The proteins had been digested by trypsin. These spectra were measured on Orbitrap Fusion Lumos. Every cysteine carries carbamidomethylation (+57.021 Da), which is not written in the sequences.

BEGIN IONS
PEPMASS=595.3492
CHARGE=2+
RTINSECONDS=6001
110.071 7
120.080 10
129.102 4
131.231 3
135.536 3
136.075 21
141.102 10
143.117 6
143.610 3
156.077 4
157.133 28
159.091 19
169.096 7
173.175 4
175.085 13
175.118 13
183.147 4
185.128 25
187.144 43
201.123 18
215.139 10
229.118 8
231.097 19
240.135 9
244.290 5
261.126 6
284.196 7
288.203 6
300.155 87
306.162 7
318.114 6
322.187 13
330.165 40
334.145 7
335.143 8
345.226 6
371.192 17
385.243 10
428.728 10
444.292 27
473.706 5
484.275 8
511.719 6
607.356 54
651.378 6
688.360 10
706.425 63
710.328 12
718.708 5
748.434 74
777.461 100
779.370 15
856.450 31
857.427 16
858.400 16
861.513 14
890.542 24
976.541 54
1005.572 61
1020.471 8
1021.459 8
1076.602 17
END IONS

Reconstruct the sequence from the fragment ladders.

The uncharged mass of the precursor at m/z 595.3492 (2+) is 1188.684 Da.

Take water plus a proton (19.018) as the start and read the y series from the C-terminus:
y1 175.118: +156.100 = R
y2 288.203: +113.085 = L/I
y? 444.292: +156.089 = a gap that may be R, or G + V (this step gives no order)
y? 607.356: +163.064 = Y
y? 706.425: +99.069 = V
y? 777.461: +71.036 = A
y? 890.542: +113.081 = L/I
y? 1005.572: +115.030 = D
y? 1076.602: +71.030 = A
From the final y ion to the whole peptide (MH+): 113.09 = L/I

b ladder, read from the N-terminal end, beginning with a proton (1.007):
b2 185.128: +184.121 = a gap that may be A + L/I (this step gives no order)
b3 300.155: +115.027 = D
b5 484.275: +184.120 = a gap that may be A + L/I (this step gives no order)

Reading, N- to C-terminus: LADLAVY(156.089 Da)LR (unresolved stretches are given as masses). I and L are not distinguished.

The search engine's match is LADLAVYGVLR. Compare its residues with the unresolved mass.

- GV: calculated 156.090, observed 156.089
Calculated mass 1188.687 Da; observed 1188.684 Da.

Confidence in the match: 0.99
Annotated peaks: immonium Y = 136.08, a_2 = 157.13, y_1 = 175.12, b_2 = 185.13, DL-CO internal = 201.12, DL internal = 229.12, LAV internal = 284.20, y_2 = 288.20, b_3 = 300.16, ADLA internal = 371.19, y_4 = 444.29, b_5 = 484.28, y_5 = 607.36, y_6 = 706.43, y_7 = 777.46, y_8 = 890.54, y_9 = 1005.57, y_10 = 1076.60